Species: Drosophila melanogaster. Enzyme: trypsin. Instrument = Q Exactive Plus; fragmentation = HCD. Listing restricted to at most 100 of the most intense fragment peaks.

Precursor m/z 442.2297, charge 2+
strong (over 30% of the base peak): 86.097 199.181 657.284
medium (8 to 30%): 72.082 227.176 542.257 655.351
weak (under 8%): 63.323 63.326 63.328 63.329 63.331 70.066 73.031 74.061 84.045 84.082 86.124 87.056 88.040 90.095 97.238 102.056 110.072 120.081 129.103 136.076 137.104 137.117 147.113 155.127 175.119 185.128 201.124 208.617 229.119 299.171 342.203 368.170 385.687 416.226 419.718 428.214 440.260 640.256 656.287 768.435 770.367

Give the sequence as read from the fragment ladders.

In neutral form, the 2+ precursor at m/z 442.2297 has a mass of 882.445 Da.

Series: y; read from: C-terminus; start: water plus a proton (19.018):
y1 185.128: +166.110 = R(+10.01)
y? 299.171: +114.043 = maybe N, or G + G
y? 428.214: +129.043 = E
y? 542.257: +114.043 = N
y? 657.284: +115.027 = D
y? 770.367: +113.083 = L/I
Mass difference, last y ion to MH+: 113.09 = L/I

We read the b series from the N-terminus, starting from a proton (1.007):
b2 227.176: +226.169 = maybe L/I + L/I
b3 342.203: +115.027 = D

Partial sequence: LLDNE[gap 114.043]R[+10.0083]. Each L may be isoleucine.

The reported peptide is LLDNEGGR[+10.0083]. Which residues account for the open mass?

GG weighs 114.043, for the gap of 114.043.
Its calculated mass is 882.443 Da, and the precursor gives 882.445.

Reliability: 0.99
Explained peaks:
mz,ion
84.045,imm. E-H2O
86.097,imm. L/I
87.056,imm. N
88.040,imm. D
102.056,imm. E
185.128,y(1)
199.181,a(2)
201.124,int. LD-CO
227.176,b(2)
229.119,int. LD
299.171,y(3)
342.203,b(3)
385.687,y(7)++
428.214,y(4)
542.257,y(5)
640.256,y(6)-NH3
657.284,y(6)
770.367,y(7)